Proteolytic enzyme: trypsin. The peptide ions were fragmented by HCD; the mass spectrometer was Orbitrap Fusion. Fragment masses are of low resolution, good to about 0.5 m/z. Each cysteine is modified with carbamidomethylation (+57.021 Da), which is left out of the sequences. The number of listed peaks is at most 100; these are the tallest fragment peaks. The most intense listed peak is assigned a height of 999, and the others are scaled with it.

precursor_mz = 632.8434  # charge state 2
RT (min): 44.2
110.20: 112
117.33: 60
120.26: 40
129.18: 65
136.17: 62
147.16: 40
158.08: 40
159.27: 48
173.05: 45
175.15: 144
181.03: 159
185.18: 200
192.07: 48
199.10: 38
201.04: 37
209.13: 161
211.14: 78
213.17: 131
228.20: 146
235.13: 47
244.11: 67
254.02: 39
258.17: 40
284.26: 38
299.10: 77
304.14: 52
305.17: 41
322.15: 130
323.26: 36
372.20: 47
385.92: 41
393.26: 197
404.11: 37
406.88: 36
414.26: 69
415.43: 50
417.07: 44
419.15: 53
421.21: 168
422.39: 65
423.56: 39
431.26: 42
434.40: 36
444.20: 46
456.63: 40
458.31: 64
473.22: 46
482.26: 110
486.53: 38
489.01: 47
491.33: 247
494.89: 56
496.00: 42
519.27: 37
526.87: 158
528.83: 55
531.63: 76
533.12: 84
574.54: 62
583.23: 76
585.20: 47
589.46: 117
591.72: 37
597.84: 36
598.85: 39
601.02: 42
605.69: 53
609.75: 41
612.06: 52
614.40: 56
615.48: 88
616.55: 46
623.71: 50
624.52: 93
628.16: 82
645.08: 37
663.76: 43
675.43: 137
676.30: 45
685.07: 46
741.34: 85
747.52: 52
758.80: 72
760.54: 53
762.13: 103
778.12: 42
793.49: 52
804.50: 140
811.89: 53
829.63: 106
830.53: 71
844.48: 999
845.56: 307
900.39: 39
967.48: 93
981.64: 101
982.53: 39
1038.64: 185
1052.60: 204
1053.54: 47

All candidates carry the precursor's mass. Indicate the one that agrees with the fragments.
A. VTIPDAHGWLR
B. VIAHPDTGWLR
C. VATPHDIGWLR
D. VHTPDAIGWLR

Answer: B

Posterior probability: 0.99
Ions assigned: y1 175.15 | y7 844.48 | y8 981.64 | y8 2+ 491.33 | y9 1052.60 | y9 2+ 526.87 | b2 213.17 | b3 284.26 | b4 421.21 | y1-NH3 158.08 | y5-H2O 614.40 | y8-H2O 2+ 482.26 | a2 185.18 | a4 393.26 | H immonium 110.20 | b4 M+1 422.39 | y7 M+1 845.56 | y8 M+1 982.53 | y9 M+1 1053.54